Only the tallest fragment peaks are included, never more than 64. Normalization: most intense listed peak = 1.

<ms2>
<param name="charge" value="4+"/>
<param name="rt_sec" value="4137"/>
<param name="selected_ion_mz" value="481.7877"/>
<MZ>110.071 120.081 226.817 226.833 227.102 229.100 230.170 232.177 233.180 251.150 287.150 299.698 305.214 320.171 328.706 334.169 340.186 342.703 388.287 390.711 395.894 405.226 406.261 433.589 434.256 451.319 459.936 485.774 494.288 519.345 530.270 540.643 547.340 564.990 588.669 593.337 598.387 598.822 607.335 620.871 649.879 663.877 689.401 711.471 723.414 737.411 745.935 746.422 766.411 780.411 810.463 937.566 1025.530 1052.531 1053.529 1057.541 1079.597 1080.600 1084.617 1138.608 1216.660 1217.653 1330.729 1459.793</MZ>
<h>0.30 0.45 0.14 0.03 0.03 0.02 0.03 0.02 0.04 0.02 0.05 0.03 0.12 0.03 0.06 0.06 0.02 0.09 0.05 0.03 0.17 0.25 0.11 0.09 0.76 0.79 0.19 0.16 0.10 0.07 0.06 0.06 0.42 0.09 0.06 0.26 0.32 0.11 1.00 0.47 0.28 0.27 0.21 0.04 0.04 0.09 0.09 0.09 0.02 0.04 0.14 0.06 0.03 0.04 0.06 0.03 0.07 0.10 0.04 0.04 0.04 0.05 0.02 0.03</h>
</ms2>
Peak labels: 110.07 -> imm(H), 120.08 -> imm(F), 227.10 -> int(PE), 251.15 -> int(IH), 299.70 -> y2^2, 305.21 -> whole tag, 340.19 -> int(PEL), 342.70 -> b3^2, 405.23 -> b7^3, 406.26 -> a1, 434.26 -> b1, 451.32 -> y1, 459.94 -> y8^3, 485.77 -> b5-NH3^2, 494.29 -> b5^2, 519.35 -> a2, 530.27 -> int(FRPE), 547.34 -> b2, 598.39 -> y2, 598.82 -> b7-NH3^2, 607.34 -> b7^2, 620.87 -> y7^2, 663.88 -> b8^2, 689.40 -> y8^2, 711.47 -> y3, 737.41 -> b9^2, 937.57 -> y5, 1084.62 -> b6
First choice: [TMTpro]-EIHFRPELFK[TMTpro] 0.99
PTMs: a TMTpro tag on the N-terminus and a TMTpro tag on K10
Formula: C79[13C]14H144N18[15N]4O21
Monoisotopic mass: 1923.1227 Da
Precursor error: -0.5 ppm
Explained intensity: 72%
Bonds covered: 8 of 9
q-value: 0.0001
Order not fixed by the main ion series: F4-R5

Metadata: Digestion protease: trypsin. Instrument of acquisition: Orbitrap Fusion Lumos.